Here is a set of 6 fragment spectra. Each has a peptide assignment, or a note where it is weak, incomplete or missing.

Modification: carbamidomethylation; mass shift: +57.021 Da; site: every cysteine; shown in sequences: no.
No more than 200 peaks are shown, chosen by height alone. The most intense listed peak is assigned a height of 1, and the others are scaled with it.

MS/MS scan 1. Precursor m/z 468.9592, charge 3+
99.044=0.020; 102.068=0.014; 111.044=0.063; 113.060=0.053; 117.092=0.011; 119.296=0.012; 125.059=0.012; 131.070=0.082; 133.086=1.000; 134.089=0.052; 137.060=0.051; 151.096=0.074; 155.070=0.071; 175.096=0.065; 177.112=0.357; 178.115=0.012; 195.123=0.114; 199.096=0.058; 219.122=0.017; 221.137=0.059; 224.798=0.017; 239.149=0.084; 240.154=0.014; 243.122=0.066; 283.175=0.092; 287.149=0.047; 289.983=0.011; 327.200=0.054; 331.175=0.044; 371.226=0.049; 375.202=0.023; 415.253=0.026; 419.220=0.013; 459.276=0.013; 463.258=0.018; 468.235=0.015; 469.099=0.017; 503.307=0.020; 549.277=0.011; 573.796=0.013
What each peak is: -
Matches: not identified

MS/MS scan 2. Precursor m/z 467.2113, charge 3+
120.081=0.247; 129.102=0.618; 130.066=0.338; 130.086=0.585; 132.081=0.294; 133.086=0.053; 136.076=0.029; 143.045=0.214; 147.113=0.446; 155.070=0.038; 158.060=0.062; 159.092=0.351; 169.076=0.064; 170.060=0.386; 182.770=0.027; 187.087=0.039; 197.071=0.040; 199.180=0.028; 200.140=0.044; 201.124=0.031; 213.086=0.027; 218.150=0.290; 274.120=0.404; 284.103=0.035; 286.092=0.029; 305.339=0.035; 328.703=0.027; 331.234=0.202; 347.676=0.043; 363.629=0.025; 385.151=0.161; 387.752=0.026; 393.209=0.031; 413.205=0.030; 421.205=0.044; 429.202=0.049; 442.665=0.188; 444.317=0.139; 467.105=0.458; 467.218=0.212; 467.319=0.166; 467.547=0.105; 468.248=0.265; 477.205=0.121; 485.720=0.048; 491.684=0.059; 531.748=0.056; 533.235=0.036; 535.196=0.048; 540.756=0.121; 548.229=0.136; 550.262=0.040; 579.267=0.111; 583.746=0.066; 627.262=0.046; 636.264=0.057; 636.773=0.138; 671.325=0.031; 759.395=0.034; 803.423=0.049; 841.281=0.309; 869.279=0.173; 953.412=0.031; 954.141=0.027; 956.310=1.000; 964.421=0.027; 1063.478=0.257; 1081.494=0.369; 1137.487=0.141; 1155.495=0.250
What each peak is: -
Matches: no peptide assigned

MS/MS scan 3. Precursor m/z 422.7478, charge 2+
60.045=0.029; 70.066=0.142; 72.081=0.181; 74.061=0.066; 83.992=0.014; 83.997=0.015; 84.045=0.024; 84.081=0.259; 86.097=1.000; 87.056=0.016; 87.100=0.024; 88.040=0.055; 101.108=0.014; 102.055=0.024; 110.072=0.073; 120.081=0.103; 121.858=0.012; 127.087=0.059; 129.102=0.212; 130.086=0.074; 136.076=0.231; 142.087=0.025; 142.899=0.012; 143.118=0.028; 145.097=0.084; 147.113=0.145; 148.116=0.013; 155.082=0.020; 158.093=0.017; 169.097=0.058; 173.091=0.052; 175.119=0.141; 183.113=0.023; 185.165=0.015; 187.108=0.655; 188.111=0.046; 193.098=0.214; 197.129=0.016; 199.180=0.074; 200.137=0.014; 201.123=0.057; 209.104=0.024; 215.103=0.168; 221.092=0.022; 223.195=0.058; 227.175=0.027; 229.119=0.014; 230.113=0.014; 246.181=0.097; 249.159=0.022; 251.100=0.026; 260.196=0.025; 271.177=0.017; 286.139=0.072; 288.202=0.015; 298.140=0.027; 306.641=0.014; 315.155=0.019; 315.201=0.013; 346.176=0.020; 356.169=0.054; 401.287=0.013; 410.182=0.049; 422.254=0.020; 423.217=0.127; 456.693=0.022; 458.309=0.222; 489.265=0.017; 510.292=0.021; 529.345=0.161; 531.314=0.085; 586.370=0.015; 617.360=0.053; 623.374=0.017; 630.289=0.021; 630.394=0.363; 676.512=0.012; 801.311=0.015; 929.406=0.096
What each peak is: 175.12 y1 +R, 288.20 y2 +L, 401.29 y3 +I, 458.31 y4 +G, 529.35 y5 +A, 630.39 y6 +T, 215.10 b2 +DV, 158.09 y1-NH3, 271.18 y2-NH3, 298.14 b3-H2O, 88.04 a1, 187.11 a2, 145.10 internal TA-CO, 155.08 internal TA-H2O, 173.09 internal TA, 183.11 internal VT-H2O, 199.18 internal IL-CO, 201.12 internal VT, 227.18 internal IL, 230.11 internal TAG, 72.08 V immonium, 74.06 T immonium, 86.10 L/I immonium, 87.10 L/I immonium 13C, 188.11 a2 13C
Matches: {"DVTAGILR": "probable, 95%"}

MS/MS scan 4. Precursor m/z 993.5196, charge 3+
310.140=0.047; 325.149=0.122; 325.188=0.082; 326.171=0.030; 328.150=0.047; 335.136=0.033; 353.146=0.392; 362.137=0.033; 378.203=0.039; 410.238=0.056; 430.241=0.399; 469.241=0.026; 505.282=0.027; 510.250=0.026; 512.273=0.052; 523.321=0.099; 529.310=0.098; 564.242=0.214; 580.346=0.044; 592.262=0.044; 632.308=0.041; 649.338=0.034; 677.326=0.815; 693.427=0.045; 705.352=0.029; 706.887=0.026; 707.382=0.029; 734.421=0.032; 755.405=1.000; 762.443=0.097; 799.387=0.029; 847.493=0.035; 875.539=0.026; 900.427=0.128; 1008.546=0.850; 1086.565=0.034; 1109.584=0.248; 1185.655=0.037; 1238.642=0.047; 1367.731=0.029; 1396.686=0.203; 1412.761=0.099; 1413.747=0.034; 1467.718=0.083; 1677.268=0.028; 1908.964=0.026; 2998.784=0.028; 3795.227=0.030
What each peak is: -
Matches: unassigned

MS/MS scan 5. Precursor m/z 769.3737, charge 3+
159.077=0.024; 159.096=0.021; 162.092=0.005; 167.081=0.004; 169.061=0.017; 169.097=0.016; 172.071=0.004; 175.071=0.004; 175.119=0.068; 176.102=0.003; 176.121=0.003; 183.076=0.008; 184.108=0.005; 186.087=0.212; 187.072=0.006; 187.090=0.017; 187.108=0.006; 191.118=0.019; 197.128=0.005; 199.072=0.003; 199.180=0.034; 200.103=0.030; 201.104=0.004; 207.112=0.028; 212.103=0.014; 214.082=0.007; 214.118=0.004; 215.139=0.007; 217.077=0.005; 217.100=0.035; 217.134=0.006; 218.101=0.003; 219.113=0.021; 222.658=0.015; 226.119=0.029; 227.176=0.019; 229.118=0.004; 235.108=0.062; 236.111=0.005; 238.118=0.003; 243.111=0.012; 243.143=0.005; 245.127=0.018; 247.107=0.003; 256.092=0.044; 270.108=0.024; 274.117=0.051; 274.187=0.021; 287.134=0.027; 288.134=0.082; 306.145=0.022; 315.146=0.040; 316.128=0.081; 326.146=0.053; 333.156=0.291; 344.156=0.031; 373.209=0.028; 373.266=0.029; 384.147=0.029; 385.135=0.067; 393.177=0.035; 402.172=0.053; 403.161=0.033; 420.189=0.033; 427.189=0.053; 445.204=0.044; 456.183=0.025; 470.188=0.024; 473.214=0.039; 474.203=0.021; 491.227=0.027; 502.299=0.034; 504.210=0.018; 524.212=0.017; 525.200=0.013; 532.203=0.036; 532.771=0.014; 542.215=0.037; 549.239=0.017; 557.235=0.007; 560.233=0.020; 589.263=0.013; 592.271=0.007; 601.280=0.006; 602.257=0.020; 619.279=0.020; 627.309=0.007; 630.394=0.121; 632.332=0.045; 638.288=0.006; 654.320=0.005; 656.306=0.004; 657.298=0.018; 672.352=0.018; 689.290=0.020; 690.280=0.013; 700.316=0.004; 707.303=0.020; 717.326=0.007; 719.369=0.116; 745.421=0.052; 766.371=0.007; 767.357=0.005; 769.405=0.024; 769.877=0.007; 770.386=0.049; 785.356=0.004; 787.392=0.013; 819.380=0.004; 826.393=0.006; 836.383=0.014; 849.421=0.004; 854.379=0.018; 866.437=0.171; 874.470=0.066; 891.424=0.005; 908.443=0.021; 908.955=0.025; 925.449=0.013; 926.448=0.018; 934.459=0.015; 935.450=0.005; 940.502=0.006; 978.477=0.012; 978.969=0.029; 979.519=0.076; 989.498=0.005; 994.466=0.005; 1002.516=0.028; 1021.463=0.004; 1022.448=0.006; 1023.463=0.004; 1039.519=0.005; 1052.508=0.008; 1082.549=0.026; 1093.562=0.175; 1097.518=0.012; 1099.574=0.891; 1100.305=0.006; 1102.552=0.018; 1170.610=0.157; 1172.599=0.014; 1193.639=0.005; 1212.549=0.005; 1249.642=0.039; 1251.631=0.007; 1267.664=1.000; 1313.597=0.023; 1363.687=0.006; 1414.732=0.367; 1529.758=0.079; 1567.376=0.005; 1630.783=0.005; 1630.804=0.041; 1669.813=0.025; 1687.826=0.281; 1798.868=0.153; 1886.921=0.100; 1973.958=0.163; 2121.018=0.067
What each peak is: -
Matches: unknown

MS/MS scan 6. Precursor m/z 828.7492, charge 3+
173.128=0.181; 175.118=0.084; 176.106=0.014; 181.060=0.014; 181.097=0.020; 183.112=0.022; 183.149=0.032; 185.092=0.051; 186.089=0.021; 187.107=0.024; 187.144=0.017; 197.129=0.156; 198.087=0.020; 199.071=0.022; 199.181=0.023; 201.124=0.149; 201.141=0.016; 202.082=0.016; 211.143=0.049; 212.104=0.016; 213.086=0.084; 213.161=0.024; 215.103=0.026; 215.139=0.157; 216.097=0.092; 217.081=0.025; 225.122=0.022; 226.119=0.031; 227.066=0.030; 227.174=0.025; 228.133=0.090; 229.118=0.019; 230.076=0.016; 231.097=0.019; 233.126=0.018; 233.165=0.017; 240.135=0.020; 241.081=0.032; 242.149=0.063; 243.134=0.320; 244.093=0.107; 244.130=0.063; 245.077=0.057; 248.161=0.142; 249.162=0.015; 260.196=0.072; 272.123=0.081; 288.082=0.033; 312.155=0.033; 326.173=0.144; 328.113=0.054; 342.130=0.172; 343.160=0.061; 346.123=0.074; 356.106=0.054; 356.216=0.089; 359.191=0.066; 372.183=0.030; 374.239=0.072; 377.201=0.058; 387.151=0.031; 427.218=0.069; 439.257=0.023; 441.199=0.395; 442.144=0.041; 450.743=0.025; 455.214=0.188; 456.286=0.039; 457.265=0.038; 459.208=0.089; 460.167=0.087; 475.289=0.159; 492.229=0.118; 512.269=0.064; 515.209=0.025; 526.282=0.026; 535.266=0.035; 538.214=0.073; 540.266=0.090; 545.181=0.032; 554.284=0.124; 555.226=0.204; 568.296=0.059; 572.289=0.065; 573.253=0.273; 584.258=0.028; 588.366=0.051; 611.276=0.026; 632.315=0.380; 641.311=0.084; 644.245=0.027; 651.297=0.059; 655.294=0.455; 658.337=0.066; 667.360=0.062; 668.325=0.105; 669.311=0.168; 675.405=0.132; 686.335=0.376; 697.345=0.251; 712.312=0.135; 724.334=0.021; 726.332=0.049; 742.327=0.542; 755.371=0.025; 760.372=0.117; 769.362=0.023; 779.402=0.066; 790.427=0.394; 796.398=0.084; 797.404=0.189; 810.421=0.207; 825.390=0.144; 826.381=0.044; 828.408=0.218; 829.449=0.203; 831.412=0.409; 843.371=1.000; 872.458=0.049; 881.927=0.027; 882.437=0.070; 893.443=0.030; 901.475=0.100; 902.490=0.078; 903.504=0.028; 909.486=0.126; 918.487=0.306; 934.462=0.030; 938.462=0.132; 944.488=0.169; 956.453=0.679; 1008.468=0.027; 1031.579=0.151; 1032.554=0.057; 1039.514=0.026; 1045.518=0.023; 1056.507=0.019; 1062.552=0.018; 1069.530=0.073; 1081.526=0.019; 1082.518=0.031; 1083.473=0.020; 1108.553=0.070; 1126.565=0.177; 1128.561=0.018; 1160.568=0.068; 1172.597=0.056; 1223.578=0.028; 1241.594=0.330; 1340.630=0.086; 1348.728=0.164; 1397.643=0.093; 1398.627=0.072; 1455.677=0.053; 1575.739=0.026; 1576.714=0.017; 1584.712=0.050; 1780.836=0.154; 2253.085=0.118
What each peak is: -
Matches: unknown

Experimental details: This one is from Verticillium dahliae JR2. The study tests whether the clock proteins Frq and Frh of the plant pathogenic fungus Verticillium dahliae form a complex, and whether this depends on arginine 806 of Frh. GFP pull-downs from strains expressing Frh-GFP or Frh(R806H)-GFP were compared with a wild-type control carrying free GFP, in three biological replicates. Enzyme: trypsin. Run on Q Exactive HF. The software merged each recognised isotope cluster into one peak at charge 1.